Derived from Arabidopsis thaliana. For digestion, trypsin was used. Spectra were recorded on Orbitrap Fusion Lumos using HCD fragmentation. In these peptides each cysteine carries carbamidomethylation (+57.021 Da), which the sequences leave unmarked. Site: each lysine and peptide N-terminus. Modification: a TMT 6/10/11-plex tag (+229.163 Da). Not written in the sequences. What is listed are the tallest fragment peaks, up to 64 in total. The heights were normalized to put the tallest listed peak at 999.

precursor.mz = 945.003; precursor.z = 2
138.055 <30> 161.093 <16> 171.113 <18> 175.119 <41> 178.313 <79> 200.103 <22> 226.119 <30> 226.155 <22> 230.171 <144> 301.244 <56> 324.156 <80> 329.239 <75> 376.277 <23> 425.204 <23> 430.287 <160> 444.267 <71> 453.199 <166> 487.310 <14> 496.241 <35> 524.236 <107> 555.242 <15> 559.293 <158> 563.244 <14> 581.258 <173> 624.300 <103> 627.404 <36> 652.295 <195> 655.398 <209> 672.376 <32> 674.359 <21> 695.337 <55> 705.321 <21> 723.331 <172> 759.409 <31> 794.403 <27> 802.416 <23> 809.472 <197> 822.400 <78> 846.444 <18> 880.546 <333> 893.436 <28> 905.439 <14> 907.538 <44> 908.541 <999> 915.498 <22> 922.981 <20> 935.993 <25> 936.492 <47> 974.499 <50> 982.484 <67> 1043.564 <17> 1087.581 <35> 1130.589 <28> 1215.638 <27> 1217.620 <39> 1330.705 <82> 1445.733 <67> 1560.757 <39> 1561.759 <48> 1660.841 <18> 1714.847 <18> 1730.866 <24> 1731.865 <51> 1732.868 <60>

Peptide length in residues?
Length: 15 residues.

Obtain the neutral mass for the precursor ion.
1887.991 Da, obtained as 2 × (m/z − 1.00728).

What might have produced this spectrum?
{"VDDLSSQLQTQAAQR": "99%"}

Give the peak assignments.
175.12  y1
674.36  y6
802.42  y7
915.50  y8
1043.56  y9
1130.59  y10
1217.62  y11
1330.71  y12
1445.73  y13
1560.76  y14
329.24  b1
444.27  b2
559.29  b3
672.38  b4
759.41  b5
846.44  b6
974.50  b7
1087.58  b8
1215.64  b9
301.24  a1
935.99  precursor-H2O^2
936.49  precursor-NH3^2
230.17  whole tag
1561.76  y14 iso1

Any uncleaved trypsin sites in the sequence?
Count: 0.

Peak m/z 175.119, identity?
Peak m/z 175.119 -> y1: the last residue (R), charge 1+.

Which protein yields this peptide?
Nascent polypeptide-associated complex subunit alpha-like protein 5 (At1g33040, Q8LGC6), residues 120 to 134 (other genes whose proteins hold it: 3).

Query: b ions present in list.
b1, b2, b3, b4, b5, b6, b7, b8 and b9.